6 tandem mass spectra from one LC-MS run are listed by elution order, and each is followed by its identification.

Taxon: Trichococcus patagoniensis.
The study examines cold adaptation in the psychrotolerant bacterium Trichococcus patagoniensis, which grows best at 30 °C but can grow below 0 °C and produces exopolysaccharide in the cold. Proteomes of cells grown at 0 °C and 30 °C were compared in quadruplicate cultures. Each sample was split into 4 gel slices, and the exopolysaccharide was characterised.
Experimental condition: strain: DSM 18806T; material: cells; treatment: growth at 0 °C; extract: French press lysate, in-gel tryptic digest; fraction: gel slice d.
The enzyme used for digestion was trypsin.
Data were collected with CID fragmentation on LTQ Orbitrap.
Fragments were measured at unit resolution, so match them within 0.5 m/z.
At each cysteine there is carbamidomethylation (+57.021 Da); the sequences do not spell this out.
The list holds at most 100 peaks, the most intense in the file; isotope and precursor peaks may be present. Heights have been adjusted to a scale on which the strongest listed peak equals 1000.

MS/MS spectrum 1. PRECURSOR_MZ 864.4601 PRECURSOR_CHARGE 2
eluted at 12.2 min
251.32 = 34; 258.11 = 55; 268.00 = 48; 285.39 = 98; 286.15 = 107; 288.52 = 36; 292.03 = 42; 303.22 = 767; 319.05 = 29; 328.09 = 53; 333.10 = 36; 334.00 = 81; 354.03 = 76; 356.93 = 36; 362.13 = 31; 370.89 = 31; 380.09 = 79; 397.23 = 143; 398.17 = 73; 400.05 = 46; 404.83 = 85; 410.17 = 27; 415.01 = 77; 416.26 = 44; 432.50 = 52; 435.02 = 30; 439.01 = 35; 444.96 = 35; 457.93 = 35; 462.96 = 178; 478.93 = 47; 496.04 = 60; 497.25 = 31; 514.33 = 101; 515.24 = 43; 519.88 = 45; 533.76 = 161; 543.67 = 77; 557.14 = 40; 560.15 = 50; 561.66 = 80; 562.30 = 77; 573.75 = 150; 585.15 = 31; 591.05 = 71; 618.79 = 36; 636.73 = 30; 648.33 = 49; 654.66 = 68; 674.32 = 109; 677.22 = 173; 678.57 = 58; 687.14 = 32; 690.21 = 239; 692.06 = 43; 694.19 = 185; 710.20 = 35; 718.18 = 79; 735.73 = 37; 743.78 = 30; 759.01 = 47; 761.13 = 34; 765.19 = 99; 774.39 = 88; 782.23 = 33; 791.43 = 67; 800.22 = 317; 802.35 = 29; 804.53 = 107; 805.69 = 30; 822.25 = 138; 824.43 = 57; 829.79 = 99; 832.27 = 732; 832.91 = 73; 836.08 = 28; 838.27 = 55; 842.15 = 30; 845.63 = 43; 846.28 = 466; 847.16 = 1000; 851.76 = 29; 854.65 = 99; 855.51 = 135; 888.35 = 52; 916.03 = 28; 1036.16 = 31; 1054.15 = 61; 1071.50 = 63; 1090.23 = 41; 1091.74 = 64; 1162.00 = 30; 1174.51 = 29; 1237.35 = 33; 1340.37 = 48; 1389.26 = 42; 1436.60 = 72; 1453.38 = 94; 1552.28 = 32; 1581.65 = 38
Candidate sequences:
- YQGAAM(ox)TTVDKSALKK (0.90)
Modifications: oxidation on M6; Mass error: +7.7 ppm; Bond coverage: 4 of 15; Species: Trichococcus patagoniensis
Assignments: 258.11 y_2-NH3, 292.03 b_2, 674.32 y_6, 690.21 y_13++, 822.25 b_8-H2O, 855.51 prec-H2O++, 1581.65 b_15

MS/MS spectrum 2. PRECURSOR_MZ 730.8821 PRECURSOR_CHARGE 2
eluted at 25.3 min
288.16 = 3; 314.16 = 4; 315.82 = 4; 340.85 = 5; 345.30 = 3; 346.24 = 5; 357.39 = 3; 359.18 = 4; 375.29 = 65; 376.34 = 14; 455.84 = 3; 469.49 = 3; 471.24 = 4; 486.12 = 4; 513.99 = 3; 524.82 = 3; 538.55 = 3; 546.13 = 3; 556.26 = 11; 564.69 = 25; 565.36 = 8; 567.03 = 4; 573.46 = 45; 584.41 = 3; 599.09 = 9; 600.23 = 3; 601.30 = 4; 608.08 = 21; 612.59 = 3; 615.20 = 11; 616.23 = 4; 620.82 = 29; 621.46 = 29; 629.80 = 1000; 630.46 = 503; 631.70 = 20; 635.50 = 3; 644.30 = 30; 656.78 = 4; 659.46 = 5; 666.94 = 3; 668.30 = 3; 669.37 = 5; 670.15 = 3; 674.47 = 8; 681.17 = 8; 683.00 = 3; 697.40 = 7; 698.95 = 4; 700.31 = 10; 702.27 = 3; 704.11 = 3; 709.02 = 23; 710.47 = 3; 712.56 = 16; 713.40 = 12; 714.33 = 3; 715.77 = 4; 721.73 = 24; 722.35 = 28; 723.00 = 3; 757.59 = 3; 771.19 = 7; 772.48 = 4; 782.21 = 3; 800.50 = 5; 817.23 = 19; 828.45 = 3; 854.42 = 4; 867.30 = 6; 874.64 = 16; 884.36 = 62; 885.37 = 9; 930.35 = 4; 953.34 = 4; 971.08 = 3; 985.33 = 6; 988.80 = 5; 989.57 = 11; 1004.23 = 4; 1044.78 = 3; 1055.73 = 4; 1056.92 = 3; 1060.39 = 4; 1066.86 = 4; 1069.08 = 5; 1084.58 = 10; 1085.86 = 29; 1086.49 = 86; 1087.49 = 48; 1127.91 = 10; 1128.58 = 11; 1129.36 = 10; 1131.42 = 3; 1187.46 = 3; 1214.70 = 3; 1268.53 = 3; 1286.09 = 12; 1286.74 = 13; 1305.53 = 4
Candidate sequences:
- SDIPTFRPGDTVR (0.90)
Modifications: none; Mass error: +5.3 ppm; Bond coverage: 4 of 12; Species: Trichococcus patagoniensis
Assignments: 375.29 y_3, 376.34 y_3 iso1, 573.46 y_10++, 620.82 y_11-H2O++, 629.80 y_11++, 644.30 y_6, 721.73 prec-H2O++, 1086.49 b_10, 1087.49 b_10 iso1

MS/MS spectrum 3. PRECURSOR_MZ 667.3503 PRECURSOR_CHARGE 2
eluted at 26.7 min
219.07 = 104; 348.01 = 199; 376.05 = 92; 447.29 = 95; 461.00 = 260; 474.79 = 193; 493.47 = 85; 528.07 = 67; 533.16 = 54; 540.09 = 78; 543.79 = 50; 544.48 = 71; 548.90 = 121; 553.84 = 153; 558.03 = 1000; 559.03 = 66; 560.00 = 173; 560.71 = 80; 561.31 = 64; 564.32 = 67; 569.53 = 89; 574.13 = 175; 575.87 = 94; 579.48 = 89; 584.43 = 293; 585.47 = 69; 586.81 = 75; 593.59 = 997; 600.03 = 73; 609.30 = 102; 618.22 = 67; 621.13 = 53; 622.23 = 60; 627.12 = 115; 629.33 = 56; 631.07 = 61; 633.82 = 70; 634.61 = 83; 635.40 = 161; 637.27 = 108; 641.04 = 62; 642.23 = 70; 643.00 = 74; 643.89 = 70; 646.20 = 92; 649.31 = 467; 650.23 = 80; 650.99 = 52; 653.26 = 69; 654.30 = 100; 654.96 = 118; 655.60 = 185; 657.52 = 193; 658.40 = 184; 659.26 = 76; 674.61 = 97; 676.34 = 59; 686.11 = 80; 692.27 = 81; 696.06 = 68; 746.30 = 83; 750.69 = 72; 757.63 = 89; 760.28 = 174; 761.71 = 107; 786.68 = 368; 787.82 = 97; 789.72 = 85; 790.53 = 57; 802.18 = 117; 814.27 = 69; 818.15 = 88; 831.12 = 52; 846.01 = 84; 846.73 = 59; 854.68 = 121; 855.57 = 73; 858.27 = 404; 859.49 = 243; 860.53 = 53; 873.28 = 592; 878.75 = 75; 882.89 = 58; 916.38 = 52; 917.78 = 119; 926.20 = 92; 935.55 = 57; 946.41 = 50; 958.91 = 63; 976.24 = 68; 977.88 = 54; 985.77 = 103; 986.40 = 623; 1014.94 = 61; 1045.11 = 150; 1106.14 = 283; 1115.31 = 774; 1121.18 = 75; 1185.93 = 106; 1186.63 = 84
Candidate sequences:
- NLKDSTTILEAE (0.99)
Modifications: none; Mass error: +6.6 ppm; Bond coverage: 7 of 11; Species: Trichococcus patagoniensis
Assignments: 219.07 y_2, 348.01 y_3, 461.00 y_4, 540.09 b_5-H2O, 553.84 y_10++, 558.03 b_5, 559.03 b_5 iso1, 574.13 y_5, 593.59 b_11++, 641.04 b_6-H2O, 642.23 b_6-NH3, 760.28 b_7, 873.28 b_8, 986.40 b_9, 1115.31 b_10, 1186.63 b_11

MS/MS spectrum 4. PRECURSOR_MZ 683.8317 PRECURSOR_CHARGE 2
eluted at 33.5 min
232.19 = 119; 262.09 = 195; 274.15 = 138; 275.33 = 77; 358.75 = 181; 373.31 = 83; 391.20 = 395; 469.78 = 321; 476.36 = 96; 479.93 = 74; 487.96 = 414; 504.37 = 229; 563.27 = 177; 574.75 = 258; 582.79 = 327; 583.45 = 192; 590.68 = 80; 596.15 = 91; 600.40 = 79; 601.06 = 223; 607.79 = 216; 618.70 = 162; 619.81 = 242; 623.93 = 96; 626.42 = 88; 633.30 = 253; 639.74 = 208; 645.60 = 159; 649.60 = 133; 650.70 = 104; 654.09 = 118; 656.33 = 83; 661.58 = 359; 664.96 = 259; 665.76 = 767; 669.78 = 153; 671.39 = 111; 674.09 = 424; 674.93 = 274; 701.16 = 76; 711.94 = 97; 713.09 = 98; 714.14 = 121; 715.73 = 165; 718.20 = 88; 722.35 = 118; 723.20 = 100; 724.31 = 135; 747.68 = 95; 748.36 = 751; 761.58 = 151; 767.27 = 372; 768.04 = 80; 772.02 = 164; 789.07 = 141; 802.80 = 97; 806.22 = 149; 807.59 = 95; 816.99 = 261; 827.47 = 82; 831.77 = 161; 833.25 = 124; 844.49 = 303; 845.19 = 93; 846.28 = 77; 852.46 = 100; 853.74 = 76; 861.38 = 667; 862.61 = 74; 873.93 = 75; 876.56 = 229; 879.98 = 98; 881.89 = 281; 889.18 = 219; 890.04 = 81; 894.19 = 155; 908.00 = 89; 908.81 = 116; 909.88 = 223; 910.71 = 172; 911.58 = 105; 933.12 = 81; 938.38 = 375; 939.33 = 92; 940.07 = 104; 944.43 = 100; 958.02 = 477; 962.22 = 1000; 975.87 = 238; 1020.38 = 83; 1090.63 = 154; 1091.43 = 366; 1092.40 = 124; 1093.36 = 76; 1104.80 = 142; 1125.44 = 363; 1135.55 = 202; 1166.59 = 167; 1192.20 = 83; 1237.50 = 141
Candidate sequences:
- EAGFTLDEIESR (0.99)
Modifications: none; Mass error: +5.6 ppm; Bond coverage: 8 of 11; Species: Trichococcus patagoniensis
Assignments: 262.09 y_2, 391.20 y_3, 504.37 y_4, 633.30 y_5, 748.36 y_6, 861.38 y_7, 944.43 y_8-H2O, 1166.59 y_10, 1237.50 y_11

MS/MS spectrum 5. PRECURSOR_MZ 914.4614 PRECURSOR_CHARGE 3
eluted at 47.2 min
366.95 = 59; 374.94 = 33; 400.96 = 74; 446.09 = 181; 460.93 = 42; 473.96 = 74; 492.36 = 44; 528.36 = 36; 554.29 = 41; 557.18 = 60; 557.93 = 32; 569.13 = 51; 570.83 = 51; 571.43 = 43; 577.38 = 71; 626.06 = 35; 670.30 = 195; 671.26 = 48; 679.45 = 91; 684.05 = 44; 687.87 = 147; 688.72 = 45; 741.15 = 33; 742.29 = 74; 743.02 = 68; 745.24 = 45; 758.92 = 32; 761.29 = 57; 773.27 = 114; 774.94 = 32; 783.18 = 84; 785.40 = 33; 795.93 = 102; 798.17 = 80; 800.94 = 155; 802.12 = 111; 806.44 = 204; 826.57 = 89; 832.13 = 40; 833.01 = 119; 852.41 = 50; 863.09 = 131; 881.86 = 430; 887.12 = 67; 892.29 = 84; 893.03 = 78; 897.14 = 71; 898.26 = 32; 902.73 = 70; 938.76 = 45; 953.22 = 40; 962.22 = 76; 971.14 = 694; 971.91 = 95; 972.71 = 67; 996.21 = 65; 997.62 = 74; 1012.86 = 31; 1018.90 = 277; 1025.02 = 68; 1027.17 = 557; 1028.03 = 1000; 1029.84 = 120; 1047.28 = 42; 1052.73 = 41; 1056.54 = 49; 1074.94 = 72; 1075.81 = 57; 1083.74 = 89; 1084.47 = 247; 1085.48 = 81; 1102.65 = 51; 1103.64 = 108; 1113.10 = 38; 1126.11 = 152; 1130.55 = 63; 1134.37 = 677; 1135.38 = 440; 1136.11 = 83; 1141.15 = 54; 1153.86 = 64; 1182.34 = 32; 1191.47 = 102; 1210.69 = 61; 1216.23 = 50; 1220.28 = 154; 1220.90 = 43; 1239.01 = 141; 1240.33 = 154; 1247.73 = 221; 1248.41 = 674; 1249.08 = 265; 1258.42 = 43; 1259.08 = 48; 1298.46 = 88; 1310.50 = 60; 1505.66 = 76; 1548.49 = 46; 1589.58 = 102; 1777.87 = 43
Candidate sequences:
- VFGGLTLLDTLQSQDGIAAM(ox)KEDM(ox)R (0.99)
Modifications: oxidation on M20 and oxidation on M24; Mass error: +7.7 ppm; Bond coverage: 10 of 24; Species: Trichococcus patagoniensis
Assignments: 670.30 b_7-H2O, 671.26 b_7-H2O iso1, 742.29 y_13++, 806.44 y_14++, 863.09 y_15++, 881.86 y_24+++, 971.14 y_17++, 1027.17 y_18++, 1084.47 y_19++, 1130.55 b_11, 1134.37 y_20++, 1191.47 y_21++, 1239.01 y_23-H2O++, 1248.41 y_23++

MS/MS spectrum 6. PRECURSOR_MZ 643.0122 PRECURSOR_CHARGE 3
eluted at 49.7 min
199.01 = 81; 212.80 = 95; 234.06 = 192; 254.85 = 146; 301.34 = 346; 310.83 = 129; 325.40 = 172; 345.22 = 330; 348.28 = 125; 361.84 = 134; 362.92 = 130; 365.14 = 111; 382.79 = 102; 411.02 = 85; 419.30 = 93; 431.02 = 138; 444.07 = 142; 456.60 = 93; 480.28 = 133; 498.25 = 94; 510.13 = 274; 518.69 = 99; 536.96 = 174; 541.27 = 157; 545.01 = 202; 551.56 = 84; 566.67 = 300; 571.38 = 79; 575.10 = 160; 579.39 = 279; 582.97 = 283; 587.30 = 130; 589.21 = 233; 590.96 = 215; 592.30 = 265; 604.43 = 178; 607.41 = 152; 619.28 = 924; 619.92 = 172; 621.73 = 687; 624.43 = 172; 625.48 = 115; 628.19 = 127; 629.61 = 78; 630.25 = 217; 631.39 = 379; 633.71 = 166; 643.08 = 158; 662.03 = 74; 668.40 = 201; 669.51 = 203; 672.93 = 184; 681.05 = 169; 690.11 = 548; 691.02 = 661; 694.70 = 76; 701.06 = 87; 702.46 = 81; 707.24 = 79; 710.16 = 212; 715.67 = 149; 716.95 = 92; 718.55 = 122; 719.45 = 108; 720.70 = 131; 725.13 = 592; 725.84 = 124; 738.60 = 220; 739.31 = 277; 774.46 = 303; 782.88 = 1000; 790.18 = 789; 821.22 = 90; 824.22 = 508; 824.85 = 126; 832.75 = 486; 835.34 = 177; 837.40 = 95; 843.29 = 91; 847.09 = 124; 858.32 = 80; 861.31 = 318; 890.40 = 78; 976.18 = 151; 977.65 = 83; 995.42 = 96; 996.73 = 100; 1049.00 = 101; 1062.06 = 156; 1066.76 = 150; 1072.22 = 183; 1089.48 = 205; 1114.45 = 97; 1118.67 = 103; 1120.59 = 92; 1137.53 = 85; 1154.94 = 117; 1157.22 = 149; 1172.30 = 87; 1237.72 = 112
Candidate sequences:
- VYVTEVVADNFTLLESK (0.99)
Modifications: none; Mass error: +8.4 ppm; Bond coverage: 11 of 16; Species: Trichococcus patagoniensis
Assignments: 234.06 y_2, 431.02 b_8++, 571.38 y_5-H2O, 589.21 y_5, 619.28 b_11++ or y_11++, 668.40 y_12++, 690.11 y_6, 691.02 b_6, 782.88 b_14++, 790.18 b_7, 832.75 y_15++, 837.40 y_7, 861.31 b_8, 976.18 b_9, 1137.53 y_10